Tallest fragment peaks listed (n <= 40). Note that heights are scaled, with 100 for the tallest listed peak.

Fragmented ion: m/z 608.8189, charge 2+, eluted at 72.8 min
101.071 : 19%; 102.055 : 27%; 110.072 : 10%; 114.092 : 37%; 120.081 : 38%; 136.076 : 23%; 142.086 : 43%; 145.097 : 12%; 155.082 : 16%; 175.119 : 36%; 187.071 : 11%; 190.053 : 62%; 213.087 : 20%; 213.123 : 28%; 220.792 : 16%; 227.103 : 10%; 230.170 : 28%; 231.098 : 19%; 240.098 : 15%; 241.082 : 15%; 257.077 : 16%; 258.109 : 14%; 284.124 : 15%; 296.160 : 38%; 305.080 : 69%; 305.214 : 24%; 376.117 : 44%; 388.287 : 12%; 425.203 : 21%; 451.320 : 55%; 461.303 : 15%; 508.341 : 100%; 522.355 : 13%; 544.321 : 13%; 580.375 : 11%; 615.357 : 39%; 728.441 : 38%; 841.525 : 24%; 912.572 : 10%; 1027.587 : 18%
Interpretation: (+42.01)-M(+15.99)DALIAQLQR, 50% or (+42.01)-M(+15.99)DALIAQIQR, 50%
Observed mass: 1215.623 Da
Assigned peaks under the best match:
101.07,imm Q
175.12,y1
190.05,b1
241.08,b2-CH4SO
305.08,b2
376.12,b3
425.20,b4-CH4SO
544.32,y4
615.36,y5
728.44,y6
841.53,y7
1027.59,y9

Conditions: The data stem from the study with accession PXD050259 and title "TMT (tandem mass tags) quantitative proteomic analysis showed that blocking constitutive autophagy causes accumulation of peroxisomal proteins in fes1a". Source species: Arabidopsis thaliana. Experimental condition: material: seedlings; medium: MS solid medium. The proteins had been digested by trypsin. Fragmentation was carried out by HCD, with Q Exactive HF as the instrument.